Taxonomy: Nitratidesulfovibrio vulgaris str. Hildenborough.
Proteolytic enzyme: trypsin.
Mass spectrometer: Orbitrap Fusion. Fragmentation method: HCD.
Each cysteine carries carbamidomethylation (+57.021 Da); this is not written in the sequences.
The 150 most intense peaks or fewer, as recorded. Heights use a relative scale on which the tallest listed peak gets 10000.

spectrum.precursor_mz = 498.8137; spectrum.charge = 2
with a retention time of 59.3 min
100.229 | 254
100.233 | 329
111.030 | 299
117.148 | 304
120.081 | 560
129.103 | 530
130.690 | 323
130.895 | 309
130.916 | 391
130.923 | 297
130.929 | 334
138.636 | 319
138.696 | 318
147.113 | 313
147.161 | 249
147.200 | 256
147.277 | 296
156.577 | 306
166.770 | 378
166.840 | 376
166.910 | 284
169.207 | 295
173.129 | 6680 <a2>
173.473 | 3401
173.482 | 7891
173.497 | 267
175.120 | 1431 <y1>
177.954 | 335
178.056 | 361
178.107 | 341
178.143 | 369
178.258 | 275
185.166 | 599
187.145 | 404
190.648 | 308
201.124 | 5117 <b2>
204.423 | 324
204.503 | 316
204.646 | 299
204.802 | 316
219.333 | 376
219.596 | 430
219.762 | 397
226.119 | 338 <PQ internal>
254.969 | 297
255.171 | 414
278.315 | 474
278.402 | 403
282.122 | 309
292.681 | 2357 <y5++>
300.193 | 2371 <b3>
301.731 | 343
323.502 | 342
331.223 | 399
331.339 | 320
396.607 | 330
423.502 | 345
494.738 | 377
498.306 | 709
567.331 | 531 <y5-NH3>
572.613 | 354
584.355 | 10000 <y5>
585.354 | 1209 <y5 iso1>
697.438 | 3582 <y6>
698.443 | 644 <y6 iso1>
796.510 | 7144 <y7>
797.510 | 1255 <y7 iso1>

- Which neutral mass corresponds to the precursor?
  That works out to 995.613 Da: (m/z − 1.00728) × 2.

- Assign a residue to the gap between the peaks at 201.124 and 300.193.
  A gap of 99.069 fits valine (V), residue mass 99.068.

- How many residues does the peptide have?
  9 residues.

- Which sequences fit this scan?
  SIVLPQALR - 0.95

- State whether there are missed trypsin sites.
  The peptide contains none.